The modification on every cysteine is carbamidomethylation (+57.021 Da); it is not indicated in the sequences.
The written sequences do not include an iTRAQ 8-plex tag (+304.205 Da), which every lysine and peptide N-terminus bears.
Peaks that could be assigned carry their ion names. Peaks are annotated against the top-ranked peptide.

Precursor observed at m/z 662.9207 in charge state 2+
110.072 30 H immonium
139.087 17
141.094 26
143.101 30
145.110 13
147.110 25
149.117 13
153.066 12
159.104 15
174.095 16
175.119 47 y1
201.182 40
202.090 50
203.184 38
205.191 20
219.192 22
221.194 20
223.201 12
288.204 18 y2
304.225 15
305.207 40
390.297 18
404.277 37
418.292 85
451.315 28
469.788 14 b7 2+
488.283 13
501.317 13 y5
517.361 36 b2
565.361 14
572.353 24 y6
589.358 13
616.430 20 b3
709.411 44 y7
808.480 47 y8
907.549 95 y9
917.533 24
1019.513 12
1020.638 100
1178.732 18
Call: IVVHAGGVIR
Match probability: 0.99
PTMs: only the fixed ones; Matched intensity: 33%; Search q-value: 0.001; Residues whose order the peaks leave open: none

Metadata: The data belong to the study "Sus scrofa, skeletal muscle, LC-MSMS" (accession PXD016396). The sample originates from Sus scrofa domesticus. Sample details: run type: fraction series; strain: Duroc x Landrace x Large White crossbred; material: longissimus dorsi skeletal muscle; multiplexed diets: control (1.31% lysine), lysine deficiency (0.83% lysine), lysine rescue, pooled reference; fraction: 12. Proteins were proteolysed with trypsin. Fragmentation: HCD; instrument: Orbitrap Fusion.